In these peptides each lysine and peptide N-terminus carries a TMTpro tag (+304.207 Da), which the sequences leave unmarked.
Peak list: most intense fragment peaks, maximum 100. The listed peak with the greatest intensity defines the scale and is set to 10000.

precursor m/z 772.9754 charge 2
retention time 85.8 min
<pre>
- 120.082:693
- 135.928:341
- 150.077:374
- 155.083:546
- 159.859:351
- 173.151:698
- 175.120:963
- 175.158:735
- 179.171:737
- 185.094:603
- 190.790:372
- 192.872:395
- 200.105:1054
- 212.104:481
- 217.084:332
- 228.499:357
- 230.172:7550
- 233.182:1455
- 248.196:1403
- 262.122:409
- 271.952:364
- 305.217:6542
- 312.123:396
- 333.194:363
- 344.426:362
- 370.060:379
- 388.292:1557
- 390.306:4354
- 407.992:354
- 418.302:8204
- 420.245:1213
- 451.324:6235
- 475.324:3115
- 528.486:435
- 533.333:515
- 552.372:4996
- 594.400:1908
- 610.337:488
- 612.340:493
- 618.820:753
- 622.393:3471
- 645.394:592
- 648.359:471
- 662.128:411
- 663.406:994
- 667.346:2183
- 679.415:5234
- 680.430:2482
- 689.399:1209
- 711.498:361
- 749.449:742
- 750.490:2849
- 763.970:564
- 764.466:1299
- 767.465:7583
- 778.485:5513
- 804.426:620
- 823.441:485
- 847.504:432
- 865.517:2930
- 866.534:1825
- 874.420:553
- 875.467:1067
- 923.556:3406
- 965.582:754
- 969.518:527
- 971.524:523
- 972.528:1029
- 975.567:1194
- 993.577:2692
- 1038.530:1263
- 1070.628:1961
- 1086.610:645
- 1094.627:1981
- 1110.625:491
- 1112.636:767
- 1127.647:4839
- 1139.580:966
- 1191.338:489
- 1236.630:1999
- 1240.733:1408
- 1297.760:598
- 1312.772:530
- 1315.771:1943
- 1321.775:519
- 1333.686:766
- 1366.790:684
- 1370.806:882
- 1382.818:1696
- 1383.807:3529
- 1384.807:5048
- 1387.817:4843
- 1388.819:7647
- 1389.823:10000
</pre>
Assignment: LGFGVSQTK (99%)
Molecular formula: C58[13C]14H119N13[15N]4O19; Monoisotopic mass: 1543.9219 Da; Precursor mass error: +9.3 ppm; Matched intensity: 52%; Cleavages seen: 8 of 8; Source protein: N-acetylneuraminate lyase (Npl, Q9DCJ9); Position in protein: 259-267
Peak labels: 120.082 = imm F | 262.122 = int GFG | 305.217 = tag ion | 390.306 = a1 | 418.302 = b1 | 451.324 = y1 | 475.324 = b2 | 552.372 = y2 | 594.400 = a3 | 622.393 = b3 | 663.406 = y3-NH3 | 679.415 = b4 | 680.430 = y3 | 749.449 = y4-H2O | 750.490 = a5 | 763.970 = p-H2O²⁺ | 764.466 = p-NH3²⁺ | 767.465 = y4 | 778.485 = b5 | 847.504 = b6-H2O | 865.517 = b6 | 866.534 = y5 | 923.556 = y6 | 965.582 = a7 | 975.567 = b7-H2O | 993.577 = b7 | 1070.628 = y7 | 1094.627 = b8 | 1110.625 = y8-NH3 | 1127.647 = y8

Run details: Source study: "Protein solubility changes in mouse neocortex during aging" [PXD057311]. The biological material was derived from Mus musculus. Experimental condition: run type: fraction series; material: neocortex; fraction: basic pH fraction 30. Digestion protease: trypsin. The instrument in this experiment was Orbitrap Exploris 480; ions were fragmented by HCD.